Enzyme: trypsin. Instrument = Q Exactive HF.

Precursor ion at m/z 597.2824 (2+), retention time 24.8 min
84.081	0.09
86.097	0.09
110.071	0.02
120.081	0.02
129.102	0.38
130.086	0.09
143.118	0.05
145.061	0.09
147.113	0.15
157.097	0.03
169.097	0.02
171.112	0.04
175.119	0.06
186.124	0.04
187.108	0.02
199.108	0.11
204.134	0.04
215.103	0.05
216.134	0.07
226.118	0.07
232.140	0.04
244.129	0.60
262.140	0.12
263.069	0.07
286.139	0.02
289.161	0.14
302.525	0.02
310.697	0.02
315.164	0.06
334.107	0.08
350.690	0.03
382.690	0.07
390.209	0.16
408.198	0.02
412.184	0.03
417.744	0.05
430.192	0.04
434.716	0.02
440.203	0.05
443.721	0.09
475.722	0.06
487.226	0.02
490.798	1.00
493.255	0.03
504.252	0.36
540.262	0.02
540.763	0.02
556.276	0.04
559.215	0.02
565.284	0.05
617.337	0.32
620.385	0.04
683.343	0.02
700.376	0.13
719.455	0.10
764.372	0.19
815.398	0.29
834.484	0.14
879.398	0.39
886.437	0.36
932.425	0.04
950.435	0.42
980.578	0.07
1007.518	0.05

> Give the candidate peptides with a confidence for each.
1) SGVADM(ox)LNTGGR, secure

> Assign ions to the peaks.
175.119 -> y1 | 232.140 -> y2 | 289.161 -> y3 | 390.209 -> y4 | 504.252 -> y5 | 617.337 -> y6 | 764.372 -> y7 | 382.690 -> y7++ | 879.398 -> y8 | 440.203 -> y8++ | 950.435 -> y9 | 475.722 -> y9++ | 145.061 -> b2 | 244.129 -> b3 | 315.164 -> b4 | 430.192 -> b5 | 487.226 -> y5-NH3 | 700.376 -> y7-CH4SO | 350.690 -> y7-CH4SO++ | 815.398 -> y8-CH4SO | 886.437 -> y9-CH4SO | 932.425 -> y9-H2O | 443.721 -> y9-CH4SO++ | 226.118 -> b3-H2O | 412.184 -> b5-H2O | 559.215 -> b6-H2O | 216.134 -> a3 | 565.284 -> parent-CH4SO++ | 129.102 -> GV-CO internal | 143.118 -> VA-CO internal | 157.097 -> GV internal | 171.112 -> VA internal | 263.069 -> DM(ox) internal | 286.139 -> VAD internal | 334.107 -> ADM(ox) internal | 86.097 -> imm L/I

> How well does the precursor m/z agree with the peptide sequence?
m/z (calc) = 597.2826; error = -0.3 ppm.